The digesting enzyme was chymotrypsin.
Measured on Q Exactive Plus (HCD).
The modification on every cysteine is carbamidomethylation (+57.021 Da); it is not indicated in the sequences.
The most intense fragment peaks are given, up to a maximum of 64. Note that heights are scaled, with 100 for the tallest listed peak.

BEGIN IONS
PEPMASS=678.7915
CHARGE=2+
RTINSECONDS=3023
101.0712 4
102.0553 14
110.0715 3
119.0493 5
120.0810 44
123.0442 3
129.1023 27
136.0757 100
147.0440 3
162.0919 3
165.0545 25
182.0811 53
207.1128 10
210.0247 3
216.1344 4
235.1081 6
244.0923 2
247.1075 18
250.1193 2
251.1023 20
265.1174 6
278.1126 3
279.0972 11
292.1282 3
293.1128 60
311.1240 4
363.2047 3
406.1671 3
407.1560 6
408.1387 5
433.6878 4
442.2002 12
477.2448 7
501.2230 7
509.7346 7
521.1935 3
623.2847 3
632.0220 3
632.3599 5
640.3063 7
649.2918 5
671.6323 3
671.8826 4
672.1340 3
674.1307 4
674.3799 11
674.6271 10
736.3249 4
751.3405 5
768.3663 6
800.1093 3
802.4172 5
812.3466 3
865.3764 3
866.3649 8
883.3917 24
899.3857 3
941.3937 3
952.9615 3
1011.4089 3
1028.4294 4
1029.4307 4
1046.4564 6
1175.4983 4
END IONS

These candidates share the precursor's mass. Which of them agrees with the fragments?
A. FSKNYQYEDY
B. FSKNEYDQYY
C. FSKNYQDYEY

Option C: FSKNYQDYEY. Matching b and y ions: 7 for A, 5 for B and 11 for C.

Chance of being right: 99%
Peak labels: 182.08 is y1 +Y, 311.12 is y2 +E, 235.11 is b2 +FS, 363.20 is b3 +K, 477.24 is b4 +N, 640.31 is b5 +Y, 768.37 is b6 +Q, 883.39 is b7 +D, 442.20 is b7^2+, 1046.46 is b8 +Y, 1175.50 is b9 +E, 293.11 is y2-H2O, 623.28 is b5-NH3, 751.34 is b6-NH3, 865.38 is b7-H2O, 866.36 is b7-NH3, 433.69 is b7-NH3^2+, 1029.43 is b8-NH3, 207.11 is a2, 216.13 is SK internal, 244.09 is QD internal, 250.12 is NY-CO internal, 251.10 is DY-CO internal, 278.11 is NY internal, 279.10 is DY internal, 292.13 is YQ internal, 407.16 is YQD internal, 408.14 is DYE internal, 101.07 is Imm-Q, 102.06 is Imm-E, 120.08 is Imm-F, 136.08 is Imm-Y